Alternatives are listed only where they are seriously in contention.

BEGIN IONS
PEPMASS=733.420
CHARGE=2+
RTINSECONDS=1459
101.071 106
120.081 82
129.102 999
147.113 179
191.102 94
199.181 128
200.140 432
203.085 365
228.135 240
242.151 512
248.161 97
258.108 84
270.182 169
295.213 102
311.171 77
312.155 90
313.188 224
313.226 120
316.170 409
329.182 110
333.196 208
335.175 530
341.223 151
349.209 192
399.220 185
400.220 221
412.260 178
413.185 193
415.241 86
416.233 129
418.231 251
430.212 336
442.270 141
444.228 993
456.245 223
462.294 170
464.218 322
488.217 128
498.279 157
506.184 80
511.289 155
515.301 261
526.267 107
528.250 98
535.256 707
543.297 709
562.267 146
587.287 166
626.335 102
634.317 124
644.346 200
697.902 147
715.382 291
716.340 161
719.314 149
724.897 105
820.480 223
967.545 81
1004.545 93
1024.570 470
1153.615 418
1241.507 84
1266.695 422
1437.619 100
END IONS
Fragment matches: y1 (147.113), y2 (248.161), y3 (349.209), y4 (462.294), y8 (820.480), y9 (967.545), y10 (1024.570), y11 (1153.615), y12 (1266.695), y13²⁺ (697.902), b2 (200.140), b3 (313.226), b4 (442.270), b10 (1004.545), y1-H2O (129.102), b3-H2O (295.213), b7-H2O (715.382), immonium F (120.081)
ID: AKLEGFSTAVITTK
Estimated probability: 0.99
Modifications: none
Chemical formula: C66H112N16O21
Bonds covered: 10 of 13
Source protein: 5-formaminoimidazole-4-carboxamide-1-(beta)-D-ribofuranosyl 5'-monophosphate synthetase (purP, Q6LXH8)
Precursor neutral mass: 1464.825 Da
Order taken from the database: S7-V10

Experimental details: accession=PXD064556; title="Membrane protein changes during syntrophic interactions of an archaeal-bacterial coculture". The study's record names Nitratidesulfovibrio vulgaris str. Hildenborough and Methanococcus maripaludis S2. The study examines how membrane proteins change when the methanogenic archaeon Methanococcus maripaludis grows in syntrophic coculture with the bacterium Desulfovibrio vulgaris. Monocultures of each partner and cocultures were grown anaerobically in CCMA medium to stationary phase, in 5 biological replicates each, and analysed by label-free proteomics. Sample conditions: treatment: monoculture; material: whole cells; medium: CCMA medium, anaerobic, 37 °C; time: stationary phase. Digestion protease: trypsin. MS/MS on Orbitrap Exploris 480, fragmentation by HCD.